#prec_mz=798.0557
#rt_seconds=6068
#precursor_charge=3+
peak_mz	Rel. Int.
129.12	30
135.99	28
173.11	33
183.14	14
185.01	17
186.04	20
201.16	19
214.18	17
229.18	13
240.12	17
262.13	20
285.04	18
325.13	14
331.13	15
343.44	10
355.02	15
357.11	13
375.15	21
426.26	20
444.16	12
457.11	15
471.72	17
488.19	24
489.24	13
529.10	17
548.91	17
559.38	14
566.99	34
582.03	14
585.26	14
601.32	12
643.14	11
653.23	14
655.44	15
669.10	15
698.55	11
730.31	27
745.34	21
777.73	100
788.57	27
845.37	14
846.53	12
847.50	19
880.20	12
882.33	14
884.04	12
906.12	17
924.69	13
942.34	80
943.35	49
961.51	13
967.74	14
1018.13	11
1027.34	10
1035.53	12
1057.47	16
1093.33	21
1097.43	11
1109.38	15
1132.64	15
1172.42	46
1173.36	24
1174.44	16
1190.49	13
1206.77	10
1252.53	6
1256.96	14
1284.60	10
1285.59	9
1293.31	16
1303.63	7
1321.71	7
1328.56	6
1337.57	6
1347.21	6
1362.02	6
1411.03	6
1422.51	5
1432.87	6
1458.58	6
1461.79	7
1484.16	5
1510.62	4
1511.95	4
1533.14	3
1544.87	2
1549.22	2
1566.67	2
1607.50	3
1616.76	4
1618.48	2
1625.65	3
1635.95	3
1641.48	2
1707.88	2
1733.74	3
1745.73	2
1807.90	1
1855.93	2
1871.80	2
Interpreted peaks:
* 262.13 = y2
* 357.11 = y3-18
* 375.15 = y3
* 444.16 = b4
* 471.72 = y8^2
* 488.19 = y4
* 529.10 = y9^2
* 601.32 = y5
* 643.14 = y11^2
* 730.31 = y6
* 845.37 = y7
* 942.34 = y8
* 943.35 = y8 isotope
* 1057.47 = y9
* 1109.38 = b20^2
* 1172.42 = y10
* 1173.36 = y10 isotope
* 1422.51 = a13
* 1510.62 = y13-18
Likeliest peptide: VQTDSFVSNELDDPDELILSR
How sure: almost certain
Alternative assignments: nothing close
Monoisotopic mass: 2391.1442 Da
Intensity explained: 29%
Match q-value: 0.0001
Stretches of unproven order: V1-D4, S5-E10

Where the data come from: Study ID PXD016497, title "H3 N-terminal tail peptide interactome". The sample was taken from Xenopus laevis. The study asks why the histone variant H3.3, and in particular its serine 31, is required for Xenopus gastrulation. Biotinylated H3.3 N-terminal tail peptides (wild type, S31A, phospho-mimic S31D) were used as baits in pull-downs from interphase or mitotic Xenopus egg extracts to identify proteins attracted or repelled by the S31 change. Experimental condition: material: egg extract; extract: biotinylated H3.3 N-terminal tail peptide pull-down, streptavidin beads. Digestion of the proteins employed trypsin. Fragmentation by HCD; spectra measured on Orbitrap Fusion. Fragment masses are of low resolution, good to about 0.5 m/z.